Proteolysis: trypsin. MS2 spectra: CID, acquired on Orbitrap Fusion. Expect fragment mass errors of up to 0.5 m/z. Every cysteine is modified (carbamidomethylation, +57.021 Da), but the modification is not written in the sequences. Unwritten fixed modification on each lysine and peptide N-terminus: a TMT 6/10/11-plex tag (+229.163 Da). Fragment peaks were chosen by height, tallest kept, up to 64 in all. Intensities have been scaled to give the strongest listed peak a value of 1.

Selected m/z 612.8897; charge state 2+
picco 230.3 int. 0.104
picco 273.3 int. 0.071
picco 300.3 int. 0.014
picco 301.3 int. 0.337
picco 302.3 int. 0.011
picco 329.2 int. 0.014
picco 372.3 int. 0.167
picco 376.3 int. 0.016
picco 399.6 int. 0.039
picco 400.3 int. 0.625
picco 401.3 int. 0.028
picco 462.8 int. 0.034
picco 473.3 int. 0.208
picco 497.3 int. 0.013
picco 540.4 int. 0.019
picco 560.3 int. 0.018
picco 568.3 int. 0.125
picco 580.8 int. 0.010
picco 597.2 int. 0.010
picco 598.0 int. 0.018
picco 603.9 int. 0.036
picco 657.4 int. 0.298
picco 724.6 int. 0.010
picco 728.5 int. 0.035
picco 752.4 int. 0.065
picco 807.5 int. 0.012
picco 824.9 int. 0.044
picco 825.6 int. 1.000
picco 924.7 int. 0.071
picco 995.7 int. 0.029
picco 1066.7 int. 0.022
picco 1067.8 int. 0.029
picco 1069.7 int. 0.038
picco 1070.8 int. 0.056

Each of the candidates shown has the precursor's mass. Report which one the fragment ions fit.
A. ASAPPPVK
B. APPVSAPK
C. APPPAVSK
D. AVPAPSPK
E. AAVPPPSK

Candidate D. Ion types: b and y; matched: 4 for A, 6 for B, 4 for C, 14 for D and 9 for E.

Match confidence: 99%
Peaks accounted for: 273.3: a1+, 301.3: b1+, 372.3: a2+, 376.3: y1+, 400.3: b2+, 401.3: b2+ M+1, 462.8: y7++, 473.3: y2+, 497.3: b3+, 560.3: y3+, 568.3: b4+, 603.9: prec-H2O++, 657.4: y4+, 728.5: y5+, 752.4: b6+, 807.5: y6-H2O+, 825.6: y6+, 924.7: y7+